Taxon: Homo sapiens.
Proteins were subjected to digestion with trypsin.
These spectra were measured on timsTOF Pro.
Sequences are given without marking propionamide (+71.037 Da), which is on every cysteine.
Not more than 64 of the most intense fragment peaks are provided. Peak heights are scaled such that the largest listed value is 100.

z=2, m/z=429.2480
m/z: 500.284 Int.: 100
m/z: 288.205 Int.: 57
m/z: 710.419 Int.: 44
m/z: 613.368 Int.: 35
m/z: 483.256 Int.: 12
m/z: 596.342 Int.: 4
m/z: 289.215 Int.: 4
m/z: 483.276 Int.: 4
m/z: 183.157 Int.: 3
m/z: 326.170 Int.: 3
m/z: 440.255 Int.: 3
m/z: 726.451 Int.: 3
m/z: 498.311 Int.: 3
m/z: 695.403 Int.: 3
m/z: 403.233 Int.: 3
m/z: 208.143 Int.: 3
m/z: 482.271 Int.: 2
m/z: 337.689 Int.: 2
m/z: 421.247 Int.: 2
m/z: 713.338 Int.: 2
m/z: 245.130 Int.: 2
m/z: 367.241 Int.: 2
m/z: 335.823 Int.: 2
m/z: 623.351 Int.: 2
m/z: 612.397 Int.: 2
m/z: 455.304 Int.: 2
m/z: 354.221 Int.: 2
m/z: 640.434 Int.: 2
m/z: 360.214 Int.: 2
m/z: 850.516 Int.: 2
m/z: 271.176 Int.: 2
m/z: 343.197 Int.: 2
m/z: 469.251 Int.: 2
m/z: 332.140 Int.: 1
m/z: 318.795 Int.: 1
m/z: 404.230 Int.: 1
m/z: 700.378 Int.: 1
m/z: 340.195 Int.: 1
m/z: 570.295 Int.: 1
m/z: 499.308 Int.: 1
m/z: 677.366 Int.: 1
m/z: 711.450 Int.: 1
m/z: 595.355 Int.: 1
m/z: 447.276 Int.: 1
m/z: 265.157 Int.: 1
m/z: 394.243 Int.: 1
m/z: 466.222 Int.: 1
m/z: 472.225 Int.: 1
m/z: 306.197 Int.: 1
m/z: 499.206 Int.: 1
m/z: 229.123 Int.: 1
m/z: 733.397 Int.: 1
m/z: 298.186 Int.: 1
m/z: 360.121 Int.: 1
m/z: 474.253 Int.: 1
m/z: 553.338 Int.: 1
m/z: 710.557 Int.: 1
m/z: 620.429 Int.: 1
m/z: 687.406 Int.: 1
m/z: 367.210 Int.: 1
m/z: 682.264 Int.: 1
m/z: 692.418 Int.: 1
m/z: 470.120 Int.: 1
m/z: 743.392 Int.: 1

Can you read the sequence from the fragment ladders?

Precursor neutral mass is 856.481 Da (m/z 429.2480, charge state 2+).

From a start of water plus a proton (19.018), the y ions read from the C-terminal end:
y2 288.205: +269.187 = a gap that may be L/I + R (this step gives no order)
y3 403.233: +115.028 = D
y4 500.284: +97.051 = P
y5 613.368: +113.084 = L/I
y6 710.419: +97.051 = P
Remainder from the last y ion to MH+: 147.07 = F

In the b series, reading runs from the N-terminus and begins at a proton (1.007):
b2 245.130: +244.123 = a gap that may be F + P, or L/I + M (this step gives no order)
b? 570.295: +325.165 = a gap (residues unknown)
Subtract the last b ion from the whole peptide (MH+, less water): 269.18 = a gap that may be L/I + R (this step gives no order)

These singly charged ions give only part of the sequence: FPLPD<gap 269.187>. Any L could be I.

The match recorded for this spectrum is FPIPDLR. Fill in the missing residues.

269.187 = LR (calculated 269.185)
Whole peptide: calculated 856.481 Da, measured 856.481.

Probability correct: 99%
Matched peaks: y_2 = 288.205; y_3 = 403.233; y_4 = 500.284; y_5 = 613.368; y_6 = 710.419; b_2 = 245.130; b_5 = 570.295; y_2-NH3 = 271.176; y_4-H2O = 482.271; y_4-NH3 = 483.256; y_5-H2O = 595.355; y_5-NH3 = 596.342; y_5-H2O(2+) = 298.186; y_6-H2O = 692.418; int IPD = 326.170